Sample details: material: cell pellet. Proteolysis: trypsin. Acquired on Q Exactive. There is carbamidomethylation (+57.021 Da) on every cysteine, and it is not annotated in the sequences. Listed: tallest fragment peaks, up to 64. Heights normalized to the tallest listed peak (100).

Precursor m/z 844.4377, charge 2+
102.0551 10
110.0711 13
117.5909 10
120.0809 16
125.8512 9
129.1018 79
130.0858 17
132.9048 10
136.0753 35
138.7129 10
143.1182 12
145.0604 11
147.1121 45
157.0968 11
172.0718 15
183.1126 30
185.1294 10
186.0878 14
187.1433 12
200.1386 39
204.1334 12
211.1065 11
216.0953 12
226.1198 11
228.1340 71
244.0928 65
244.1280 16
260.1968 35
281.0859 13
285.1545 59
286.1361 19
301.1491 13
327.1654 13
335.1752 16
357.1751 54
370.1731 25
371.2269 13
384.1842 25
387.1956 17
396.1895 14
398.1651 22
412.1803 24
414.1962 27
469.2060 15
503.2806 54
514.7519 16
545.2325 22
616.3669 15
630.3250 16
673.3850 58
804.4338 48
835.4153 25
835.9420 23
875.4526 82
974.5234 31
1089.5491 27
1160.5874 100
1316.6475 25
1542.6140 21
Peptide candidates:
- LNGSGVADVAMGINEIK | 99%
Mods: none
Molecular formula: C71H122N20O25S
Mass error: -0.1 ppm
Share of listed intensity explained: 69%
Cleavages seen: 13 of 16
Labelled peaks: 1160.5874 is y11+ | 875.4526 is y8+ | 129.1018 is y1-H2O+ | 228.1340 is b2+ | 244.0928 is internal NE | 285.1545 is b3+ | 673.3850 is y6+ | 503.2806 is y4+ | 357.1751 is internal INE | 804.4338 is y7+ | 147.1121 is y1+ | 200.1386 is a2+ | 260.1968 is y2+ | 974.5234 is y9+ | 414.1962 is internal GINE | 1089.5491 is y10+ | 412.1803 is b5-NH3+ | 286.1361 is internal VAD | 130.0858 is y1-NH3+ | 244.1280 is internal SGV | 630.3250 is y12++ | 616.3669 is y5+ | 172.0718 is internal NG | 301.1491 is internal GSGV | 371.2269 is y3-H2O+ | 216.0953 is internal NE-CO | 211.1065 is b2-NH3+ | 157.0968 is internal GV | 145.0604 is internal GS | 226.1198 is internal SGV-H2O | 102.0551 is immonium E